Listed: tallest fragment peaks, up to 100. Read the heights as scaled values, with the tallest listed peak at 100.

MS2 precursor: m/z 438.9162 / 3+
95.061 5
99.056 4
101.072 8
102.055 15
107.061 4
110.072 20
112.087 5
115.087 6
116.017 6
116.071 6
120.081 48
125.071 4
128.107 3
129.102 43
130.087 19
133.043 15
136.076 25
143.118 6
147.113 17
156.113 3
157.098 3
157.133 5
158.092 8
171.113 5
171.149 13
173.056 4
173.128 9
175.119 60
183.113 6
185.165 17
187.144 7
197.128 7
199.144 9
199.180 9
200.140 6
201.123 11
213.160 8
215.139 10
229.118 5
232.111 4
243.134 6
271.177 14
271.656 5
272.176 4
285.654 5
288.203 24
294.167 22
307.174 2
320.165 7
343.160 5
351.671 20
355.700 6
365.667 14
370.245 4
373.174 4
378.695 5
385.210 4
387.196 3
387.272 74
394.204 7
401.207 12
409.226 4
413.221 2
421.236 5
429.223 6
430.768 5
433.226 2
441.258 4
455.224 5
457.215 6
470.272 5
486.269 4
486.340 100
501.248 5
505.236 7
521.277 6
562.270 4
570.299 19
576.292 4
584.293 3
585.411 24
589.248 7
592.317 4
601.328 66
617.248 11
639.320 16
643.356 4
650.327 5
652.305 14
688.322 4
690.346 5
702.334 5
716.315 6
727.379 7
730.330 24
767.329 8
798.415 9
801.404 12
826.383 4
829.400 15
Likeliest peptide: IGRNEC[Carbamidomethyl]VVVIR
Confidence: 0.99
Not ruled out: nothing close
Modifications: carbamidomethylation on C6 | Cleavages seen: 9 of 10 | Order not shown by the fragments: R3-N4
Peak annotations:
E immonium 102.055
R-NH3 immonium 112.087
C(cam) immonium 133.043
a2 143.118
y1-NH3 158.092
b2 171.113
int(VV-CO) 171.149
y1 175.119
int(VI-CO) 185.165
int(VV) 199.144
int(VI) 213.160
y2-NH3 271.177
b5^2 285.654
y2 288.203
b6^2 365.667
y3-NH3 370.245
y3 387.272
b4 441.258
int(GRNE) 457.215
y4 486.340
b5 570.299
y5 585.411
y10-H2O^2 592.317
y10^2 601.328
a6 702.334
b6 730.330
a7 801.404
b7 829.400

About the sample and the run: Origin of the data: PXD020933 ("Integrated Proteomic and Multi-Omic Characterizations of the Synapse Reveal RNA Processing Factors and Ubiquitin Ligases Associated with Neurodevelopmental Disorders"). Species listed for the study: Homo sapiens and Mus musculus. Conditions of this sample: strain: hiPSC-derived induced neurons; material: induced neurons; time: 3 weeks; extract: postsynaptic density fraction. Proteolysis was carried out with trypsin. Note that the data were acquired on Q Exactive with HCD fragmentation.